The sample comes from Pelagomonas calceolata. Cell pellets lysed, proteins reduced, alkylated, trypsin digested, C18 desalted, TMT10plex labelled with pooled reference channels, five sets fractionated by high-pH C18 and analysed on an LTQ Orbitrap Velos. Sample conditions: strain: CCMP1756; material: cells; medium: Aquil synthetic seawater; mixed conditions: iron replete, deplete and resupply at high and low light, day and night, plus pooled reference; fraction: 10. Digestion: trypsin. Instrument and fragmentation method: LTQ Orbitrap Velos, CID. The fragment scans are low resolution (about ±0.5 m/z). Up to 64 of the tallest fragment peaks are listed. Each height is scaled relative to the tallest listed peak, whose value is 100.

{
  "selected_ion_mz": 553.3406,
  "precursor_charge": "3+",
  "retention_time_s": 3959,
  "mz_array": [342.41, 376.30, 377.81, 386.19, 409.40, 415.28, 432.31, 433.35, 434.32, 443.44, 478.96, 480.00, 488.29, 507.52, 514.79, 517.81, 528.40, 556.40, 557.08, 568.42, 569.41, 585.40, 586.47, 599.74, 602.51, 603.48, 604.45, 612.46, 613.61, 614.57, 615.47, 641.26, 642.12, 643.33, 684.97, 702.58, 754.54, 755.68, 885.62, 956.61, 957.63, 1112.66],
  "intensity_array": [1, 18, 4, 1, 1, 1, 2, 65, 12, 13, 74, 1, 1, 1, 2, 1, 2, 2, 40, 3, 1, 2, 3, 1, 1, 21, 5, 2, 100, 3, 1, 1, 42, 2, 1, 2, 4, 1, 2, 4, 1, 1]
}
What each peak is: y1 (376.30), y2 (433.35), y4 (603.48), b6 (754.54), b6²⁺ (377.81), b7 (885.62), b7²⁺ (443.44), b8 (956.61), b8²⁺ (478.96), b10 (1112.66), b10²⁺ (557.08), b11²⁺ (613.61), b12²⁺ (642.12), b4-H2O (568.42), y2+i (434.32), b4-H2O+i (569.41), b6+i (755.68), b8+i (957.63)
Best hit: [TMT6plex]-GVSLPAMAVGLGK[TMT6plex] (confident, 99%)
Modified residues: a TMT 6/10/11-plex tag on the N-terminus and a TMT 6/10/11-plex tag on K13
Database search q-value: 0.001
Organism: Pelagomonas calceolata
Neutral mass: 1657.000 Da